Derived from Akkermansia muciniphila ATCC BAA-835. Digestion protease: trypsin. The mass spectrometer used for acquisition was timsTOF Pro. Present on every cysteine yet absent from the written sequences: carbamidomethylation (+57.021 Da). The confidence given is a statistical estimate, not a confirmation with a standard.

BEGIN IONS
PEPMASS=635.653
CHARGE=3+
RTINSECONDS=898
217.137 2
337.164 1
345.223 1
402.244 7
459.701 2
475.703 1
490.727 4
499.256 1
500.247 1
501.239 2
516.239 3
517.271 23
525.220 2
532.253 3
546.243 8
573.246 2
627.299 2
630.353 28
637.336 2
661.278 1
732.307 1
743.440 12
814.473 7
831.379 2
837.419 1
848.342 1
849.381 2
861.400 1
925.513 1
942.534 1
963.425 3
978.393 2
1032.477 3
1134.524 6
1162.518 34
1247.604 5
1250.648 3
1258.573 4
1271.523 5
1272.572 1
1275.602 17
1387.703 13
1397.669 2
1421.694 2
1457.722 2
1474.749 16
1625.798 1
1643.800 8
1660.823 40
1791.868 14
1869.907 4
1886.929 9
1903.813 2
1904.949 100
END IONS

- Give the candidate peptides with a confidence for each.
  1. LMWSHGHNQAIIN(deam)GIGR | almost certain, 99%

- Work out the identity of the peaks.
  345.223: y3, 402.244: y4, 517.271: y5, 630.353: y6, 743.440: y7, 814.473: y8, 942.534: y9, 1250.648: y12, 1387.703: y13, 1474.749: y14, 1660.823: y15, 1791.868: y16, 849.381: b7, 963.425: b8, 546.243: b9^2+, 1162.518: b10, 1275.602: b11, 837.419: b15^2+, 500.247: y5-NH3, 925.513: y9-NH3, 1457.722: y14-NH3, 1643.800: y15-NH3, 573.246: b10-NH3^2+, 1258.573: b11-NH3, 217.137: a2, 1134.524: a10, 1247.604: a11, 1904.949: precursor

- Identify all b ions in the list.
  b7, b8, b9, b10, b11 and b15.

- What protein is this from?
  Sulfatase (Amuc_0121, B2ULS2), residues 213 to 229.

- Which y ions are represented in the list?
  y3, y4, y5, y6, y7, y8, y9, y12, y13, y14, y15 and y16.